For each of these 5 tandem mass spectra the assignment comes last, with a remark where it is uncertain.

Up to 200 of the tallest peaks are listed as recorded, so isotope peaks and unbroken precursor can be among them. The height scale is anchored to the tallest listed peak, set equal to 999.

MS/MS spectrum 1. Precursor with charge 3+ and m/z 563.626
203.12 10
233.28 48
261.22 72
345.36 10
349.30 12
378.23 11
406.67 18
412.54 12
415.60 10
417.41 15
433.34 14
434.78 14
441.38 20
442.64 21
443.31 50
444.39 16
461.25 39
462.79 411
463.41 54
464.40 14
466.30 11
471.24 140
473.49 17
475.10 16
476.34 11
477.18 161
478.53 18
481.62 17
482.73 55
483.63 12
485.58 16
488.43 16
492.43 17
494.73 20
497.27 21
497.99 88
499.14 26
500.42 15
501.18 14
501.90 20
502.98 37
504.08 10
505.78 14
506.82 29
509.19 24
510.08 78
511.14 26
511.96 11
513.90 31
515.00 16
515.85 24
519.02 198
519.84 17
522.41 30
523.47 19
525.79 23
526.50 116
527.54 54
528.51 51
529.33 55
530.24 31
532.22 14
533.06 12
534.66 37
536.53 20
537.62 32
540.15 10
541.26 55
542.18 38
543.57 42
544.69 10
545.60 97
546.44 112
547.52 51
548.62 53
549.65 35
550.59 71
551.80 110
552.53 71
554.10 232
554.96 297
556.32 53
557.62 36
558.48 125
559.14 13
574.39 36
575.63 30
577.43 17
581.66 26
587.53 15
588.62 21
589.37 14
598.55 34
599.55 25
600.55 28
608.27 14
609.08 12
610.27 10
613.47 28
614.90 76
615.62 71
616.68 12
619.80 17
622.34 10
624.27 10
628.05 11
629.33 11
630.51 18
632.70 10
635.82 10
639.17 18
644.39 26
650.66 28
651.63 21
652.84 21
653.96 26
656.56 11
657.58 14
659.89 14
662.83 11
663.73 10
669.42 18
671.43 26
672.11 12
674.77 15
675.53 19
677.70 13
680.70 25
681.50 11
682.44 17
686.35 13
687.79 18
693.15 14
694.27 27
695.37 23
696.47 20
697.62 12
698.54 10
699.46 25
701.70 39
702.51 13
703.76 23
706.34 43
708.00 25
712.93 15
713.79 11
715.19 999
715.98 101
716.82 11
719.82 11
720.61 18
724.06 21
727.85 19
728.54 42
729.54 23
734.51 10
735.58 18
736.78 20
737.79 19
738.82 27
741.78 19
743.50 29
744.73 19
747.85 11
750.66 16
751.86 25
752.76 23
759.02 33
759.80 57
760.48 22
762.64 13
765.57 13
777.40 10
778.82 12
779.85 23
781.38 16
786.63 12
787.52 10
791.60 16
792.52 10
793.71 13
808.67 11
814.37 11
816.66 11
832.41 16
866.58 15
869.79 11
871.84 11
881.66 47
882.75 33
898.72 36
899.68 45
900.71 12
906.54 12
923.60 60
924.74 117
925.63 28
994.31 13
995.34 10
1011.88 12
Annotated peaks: 558.48 = y_8++, 715.19 = y_11++, 477.18 = y_11+++, 261.22 = b_2+, 574.39 = b_5+, 546.44 = b_9++, 462.79 = b_11+++, 471.24 = y_11-H2O+++ or y_11-NH3+++
Candidate peptides:
1) FLSLLPPWHMYER (confidence 35%)

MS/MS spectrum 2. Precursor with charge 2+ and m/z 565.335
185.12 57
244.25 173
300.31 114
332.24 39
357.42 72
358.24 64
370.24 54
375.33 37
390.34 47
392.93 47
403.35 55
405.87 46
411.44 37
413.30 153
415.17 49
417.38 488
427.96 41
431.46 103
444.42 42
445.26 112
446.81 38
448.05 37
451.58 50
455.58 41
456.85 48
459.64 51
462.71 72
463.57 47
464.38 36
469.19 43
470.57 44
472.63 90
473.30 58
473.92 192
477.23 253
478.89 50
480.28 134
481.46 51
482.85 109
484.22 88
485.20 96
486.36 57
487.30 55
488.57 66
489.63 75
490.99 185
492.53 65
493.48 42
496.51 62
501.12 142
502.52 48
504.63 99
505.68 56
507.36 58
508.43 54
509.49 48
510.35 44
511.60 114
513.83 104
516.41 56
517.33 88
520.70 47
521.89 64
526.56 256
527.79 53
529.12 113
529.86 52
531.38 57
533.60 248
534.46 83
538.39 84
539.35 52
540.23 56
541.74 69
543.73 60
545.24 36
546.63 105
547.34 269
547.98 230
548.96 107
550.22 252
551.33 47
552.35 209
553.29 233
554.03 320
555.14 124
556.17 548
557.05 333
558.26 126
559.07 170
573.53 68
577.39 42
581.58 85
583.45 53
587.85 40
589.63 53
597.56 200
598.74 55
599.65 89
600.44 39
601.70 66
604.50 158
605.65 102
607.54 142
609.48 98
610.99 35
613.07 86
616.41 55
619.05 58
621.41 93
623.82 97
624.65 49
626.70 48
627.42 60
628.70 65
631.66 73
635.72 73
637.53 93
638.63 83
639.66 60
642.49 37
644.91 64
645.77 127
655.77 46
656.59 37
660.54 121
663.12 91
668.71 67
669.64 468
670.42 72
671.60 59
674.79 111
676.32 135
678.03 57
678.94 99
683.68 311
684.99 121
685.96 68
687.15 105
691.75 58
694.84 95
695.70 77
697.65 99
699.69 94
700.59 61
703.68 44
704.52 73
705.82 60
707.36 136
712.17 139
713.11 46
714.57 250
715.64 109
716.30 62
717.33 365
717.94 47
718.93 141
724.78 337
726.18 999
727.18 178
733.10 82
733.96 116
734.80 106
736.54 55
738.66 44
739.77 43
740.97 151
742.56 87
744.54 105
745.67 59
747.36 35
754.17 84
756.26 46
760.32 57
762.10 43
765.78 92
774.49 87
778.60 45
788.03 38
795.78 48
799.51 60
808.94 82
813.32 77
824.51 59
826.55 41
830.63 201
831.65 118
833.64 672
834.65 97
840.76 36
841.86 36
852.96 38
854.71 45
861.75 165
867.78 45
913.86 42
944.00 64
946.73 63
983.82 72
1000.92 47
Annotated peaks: 533.60 = y_5+, 604.50 = y_6+, 717.33 = y_7+, 830.63 = y_8+, 472.63 = y_9++, 300.31 = b_3+, 413.30 = b_4+, 526.56 = b_5+, 597.56 = b_6+, 744.54 = b_7+, 983.82 = b_10+, 556.17 = prec-H2O++, 534.46 = y_5+ 13C, 598.74 = b_6+ 13C, 745.67 = b_7+ 13C, 831.65 = y_8+ 13C
Candidate peptides:
1) DAIILAFPAAK (confidence 75%)

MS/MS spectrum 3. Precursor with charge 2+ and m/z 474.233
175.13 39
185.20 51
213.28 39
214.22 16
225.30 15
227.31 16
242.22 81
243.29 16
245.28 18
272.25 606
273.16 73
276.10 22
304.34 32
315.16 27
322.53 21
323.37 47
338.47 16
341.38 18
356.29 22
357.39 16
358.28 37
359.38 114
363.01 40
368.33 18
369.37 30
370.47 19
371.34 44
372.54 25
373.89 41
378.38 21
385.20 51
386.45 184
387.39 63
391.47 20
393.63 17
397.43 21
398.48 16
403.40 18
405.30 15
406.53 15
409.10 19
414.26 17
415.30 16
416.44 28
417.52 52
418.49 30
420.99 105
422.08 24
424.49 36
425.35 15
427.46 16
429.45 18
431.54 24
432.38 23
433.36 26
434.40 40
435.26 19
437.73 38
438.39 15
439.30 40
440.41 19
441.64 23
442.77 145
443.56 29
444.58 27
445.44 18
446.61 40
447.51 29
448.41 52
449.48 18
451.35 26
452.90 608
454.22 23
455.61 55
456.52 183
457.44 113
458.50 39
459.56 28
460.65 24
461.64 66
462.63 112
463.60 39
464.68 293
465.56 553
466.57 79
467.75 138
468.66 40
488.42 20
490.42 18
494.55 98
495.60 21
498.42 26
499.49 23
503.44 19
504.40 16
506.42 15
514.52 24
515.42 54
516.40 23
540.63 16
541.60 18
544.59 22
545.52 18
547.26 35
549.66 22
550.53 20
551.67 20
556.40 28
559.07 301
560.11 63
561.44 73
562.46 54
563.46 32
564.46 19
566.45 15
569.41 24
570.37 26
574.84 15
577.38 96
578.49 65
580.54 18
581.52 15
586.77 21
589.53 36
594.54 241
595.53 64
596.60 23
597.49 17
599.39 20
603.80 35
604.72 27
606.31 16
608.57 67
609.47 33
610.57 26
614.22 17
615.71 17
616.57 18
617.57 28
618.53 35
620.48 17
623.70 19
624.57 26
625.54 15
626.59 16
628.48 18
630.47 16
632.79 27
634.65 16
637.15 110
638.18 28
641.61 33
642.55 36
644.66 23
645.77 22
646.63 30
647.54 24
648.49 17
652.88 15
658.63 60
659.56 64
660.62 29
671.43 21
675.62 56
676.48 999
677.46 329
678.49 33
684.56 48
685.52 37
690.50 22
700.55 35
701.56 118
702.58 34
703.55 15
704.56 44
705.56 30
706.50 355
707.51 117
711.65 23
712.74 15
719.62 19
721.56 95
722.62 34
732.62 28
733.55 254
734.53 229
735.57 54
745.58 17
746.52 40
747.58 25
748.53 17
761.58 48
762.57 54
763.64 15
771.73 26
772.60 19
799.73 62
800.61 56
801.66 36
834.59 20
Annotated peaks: no assignments
Candidate peptides: unidentified

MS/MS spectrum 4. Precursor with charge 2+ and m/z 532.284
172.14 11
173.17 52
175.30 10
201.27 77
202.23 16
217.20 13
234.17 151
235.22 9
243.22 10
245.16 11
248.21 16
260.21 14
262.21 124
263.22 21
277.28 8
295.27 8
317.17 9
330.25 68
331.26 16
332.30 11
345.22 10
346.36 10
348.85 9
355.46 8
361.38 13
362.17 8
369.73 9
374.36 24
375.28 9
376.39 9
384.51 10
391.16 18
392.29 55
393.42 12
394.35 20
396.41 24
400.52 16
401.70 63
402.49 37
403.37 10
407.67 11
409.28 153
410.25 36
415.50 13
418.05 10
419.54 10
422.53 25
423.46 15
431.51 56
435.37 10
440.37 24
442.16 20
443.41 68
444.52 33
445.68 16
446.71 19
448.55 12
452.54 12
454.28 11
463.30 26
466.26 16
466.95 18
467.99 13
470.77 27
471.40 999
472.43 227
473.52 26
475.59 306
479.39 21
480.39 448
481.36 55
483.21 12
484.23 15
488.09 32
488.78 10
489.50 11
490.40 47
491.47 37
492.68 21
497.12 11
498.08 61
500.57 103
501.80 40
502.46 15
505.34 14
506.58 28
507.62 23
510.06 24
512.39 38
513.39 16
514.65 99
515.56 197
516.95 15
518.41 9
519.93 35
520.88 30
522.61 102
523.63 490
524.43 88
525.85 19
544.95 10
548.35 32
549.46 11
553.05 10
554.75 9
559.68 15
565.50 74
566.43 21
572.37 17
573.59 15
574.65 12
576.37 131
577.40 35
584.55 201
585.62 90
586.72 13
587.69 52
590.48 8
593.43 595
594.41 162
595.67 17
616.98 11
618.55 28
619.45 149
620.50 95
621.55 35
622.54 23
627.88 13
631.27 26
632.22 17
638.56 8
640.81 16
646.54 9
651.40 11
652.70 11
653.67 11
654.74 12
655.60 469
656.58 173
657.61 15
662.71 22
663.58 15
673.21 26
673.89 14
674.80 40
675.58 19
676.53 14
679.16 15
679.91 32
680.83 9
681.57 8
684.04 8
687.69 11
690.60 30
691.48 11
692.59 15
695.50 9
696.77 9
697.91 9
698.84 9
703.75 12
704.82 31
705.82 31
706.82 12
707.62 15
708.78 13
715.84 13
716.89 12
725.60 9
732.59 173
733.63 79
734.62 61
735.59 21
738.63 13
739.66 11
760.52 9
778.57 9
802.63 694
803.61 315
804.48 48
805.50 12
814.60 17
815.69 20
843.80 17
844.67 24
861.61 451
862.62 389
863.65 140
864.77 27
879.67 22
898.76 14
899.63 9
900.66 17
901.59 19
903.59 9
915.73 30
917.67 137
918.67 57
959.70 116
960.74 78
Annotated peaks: 374.36 = y_3+, 471.40 = y_4+, 584.55 = y_5+, 655.60 = y_6+, 802.63 = y_7+, 475.59 = y_8++, 262.21 = b_2+, 409.28 = b_3+, 480.39 = b_4+, 593.43 = b_5+, 690.60 = b_6+, 917.67 = b_8+, 392.29 = b_3-NH3+, 463.30 = b_4-NH3+, 576.37 = b_5-NH3+, 234.17 = a_2+, 523.63 = prec-H2O++, 375.28 = y_3+ 13C, 393.42 = b_3-NH3+ 13C, 410.25 = b_3+ 13C, 472.43 = y_4+ 13C, 481.36 = b_4+ 13C, 577.40 = b_5-NH3+ 13C, 585.62 = y_5+ 13C, 594.41 = b_5+ 13C, 656.58 = y_6+ 13C, 691.48 = b_6+ 13C, 803.61 = y_7+ 13C, 918.67 = b_8+ 13C
Candidate peptides:
1) NFM(ox)ALPNIK (confidence 95%)

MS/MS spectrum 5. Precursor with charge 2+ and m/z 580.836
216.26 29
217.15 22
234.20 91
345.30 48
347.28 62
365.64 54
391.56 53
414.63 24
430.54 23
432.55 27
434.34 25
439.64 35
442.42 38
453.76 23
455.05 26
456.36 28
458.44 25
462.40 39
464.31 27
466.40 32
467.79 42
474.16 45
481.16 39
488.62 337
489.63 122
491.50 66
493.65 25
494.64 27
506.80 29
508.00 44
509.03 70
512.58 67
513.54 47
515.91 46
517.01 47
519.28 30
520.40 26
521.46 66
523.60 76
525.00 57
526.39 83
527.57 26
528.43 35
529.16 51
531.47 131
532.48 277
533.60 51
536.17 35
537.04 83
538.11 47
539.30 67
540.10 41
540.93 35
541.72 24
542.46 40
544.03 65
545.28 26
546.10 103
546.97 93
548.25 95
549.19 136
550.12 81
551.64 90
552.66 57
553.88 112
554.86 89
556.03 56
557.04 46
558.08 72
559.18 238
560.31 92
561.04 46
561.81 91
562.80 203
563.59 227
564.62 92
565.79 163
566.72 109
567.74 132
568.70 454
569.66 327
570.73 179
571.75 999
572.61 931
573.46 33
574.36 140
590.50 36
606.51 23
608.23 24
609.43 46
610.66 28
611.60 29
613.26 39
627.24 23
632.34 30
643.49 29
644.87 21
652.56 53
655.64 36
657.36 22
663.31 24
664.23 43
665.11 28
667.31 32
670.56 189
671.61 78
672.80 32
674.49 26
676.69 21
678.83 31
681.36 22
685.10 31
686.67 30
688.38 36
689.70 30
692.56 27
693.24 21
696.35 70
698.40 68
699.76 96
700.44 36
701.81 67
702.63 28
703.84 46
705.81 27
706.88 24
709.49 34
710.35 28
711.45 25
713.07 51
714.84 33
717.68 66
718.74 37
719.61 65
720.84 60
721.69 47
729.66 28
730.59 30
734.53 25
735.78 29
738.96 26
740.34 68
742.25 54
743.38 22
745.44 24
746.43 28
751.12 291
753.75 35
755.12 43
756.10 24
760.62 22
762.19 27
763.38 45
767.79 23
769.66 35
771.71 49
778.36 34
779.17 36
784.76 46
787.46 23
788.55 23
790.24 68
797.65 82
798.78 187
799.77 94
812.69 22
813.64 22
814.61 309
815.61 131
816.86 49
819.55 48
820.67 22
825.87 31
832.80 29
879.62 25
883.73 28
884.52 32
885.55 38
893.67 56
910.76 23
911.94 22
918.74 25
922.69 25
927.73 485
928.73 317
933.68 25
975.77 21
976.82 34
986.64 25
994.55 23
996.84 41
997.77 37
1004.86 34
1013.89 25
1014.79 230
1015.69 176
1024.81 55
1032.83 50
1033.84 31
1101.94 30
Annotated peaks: 234.20 = y_2+, 491.50 = y_4+, 458.44 = b_4+, 670.56 = b_6+, 798.78 = b_7+, 927.73 = b_8+, 1014.79 = b_9+, 671.61 = b_6+ 13C, 799.77 = b_7+ 13C, 928.73 = b_8+ 13C, 1015.69 = b_9+ 13C
Candidate peptides:
1) RISTLVQESK (confidence 40%)

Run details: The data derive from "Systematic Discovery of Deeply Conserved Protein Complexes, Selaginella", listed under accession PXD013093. Species sampled: Selaginella moellendorffii. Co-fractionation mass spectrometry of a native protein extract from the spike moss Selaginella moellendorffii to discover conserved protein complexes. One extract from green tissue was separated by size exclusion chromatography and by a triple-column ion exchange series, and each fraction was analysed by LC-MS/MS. The proteins underwent trypsin digestion. Measured on Orbitrap Fusion Lumos. MS2 resolution: low (0.5 m/z tolerance).